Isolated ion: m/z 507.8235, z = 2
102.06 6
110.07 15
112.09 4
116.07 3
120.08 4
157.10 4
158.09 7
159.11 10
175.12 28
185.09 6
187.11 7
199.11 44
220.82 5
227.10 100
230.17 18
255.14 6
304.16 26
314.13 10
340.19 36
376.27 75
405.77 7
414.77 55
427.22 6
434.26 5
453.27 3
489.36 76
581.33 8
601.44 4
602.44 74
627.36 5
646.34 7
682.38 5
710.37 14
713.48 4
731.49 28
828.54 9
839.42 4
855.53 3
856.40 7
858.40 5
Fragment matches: 227.10 is internal-PE, 489.36 is y2, 376.27 is y1, 602.44 is y3, 414.77 is y5^2, 199.11 is internal-PE-CO, 340.19 is internal-PEL, 731.49 is y4, 230.17 is intact tag, 314.13 is internal-SPE, 159.11 is a2, 828.54 is y5, 187.11 is b2, 405.77 is y5-H2O^2, 102.06 is Imm-E, 185.09 is internal-SP, 427.22 is internal-SPEL, 157.10 is internal-SP-CO, 713.48 is y4-H2O, 453.27 is internal-PELL
Best match: VSPELLK(+229.16)
Confidence in the match: confident
Modifications: a TMT 6/10/11-plex tag on K7; Theoretical neutral mass: 1013.6324 Da; Bond coverage: 5 of 6; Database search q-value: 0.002; Organism: Oceanidesulfovibrio marinus

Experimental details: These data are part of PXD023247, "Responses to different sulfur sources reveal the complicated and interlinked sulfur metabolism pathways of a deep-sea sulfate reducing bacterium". The sample comes from Oceanidesulfovibrio marinus. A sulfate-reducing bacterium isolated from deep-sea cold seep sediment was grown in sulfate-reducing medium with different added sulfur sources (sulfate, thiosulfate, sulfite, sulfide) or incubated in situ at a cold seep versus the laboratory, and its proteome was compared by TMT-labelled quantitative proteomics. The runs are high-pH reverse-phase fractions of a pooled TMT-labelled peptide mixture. The sample: run type: fraction series; strain: CS1; material: cells. Proteins were subjected to digestion with trypsin. The measurements used Q Exactive Plus as the mass spectrometer and HCD for fragmentation.